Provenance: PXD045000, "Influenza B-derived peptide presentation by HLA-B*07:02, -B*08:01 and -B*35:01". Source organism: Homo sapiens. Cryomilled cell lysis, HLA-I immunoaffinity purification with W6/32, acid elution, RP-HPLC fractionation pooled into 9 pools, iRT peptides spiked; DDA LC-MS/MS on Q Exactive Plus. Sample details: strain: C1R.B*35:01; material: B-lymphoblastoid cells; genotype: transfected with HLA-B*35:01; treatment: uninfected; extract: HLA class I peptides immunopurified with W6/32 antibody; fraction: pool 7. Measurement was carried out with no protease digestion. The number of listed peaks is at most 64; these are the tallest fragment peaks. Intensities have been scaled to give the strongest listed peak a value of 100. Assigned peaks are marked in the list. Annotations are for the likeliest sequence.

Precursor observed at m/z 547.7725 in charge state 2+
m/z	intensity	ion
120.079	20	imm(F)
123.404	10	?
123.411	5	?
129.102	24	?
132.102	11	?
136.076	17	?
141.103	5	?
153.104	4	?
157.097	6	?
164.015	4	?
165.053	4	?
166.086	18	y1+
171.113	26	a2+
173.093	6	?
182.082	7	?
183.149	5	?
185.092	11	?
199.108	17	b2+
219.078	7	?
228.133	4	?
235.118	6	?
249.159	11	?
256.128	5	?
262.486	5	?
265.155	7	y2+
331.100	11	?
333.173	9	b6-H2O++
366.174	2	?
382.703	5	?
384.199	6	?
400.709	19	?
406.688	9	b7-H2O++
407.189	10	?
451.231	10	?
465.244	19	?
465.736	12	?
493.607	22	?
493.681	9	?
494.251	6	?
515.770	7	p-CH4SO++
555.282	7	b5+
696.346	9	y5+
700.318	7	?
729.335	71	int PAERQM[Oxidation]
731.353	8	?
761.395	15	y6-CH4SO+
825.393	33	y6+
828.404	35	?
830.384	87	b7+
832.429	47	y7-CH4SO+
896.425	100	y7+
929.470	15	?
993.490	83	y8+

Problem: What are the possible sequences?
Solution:
* TPAERQM[Oxidation]VF - 99%

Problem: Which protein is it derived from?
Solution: Pumilio homolog 2 (PUM2, Q8TB72), residues 752 to 760.

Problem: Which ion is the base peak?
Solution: mz=896.425; ion=y7+; description=the last 7 residues (AERQMVF), charge 1+

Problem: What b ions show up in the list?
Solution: b2, b5 and b7.

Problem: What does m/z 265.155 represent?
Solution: m/z 265.155, ion y2+, the last 2 residues (VF), charge 1+.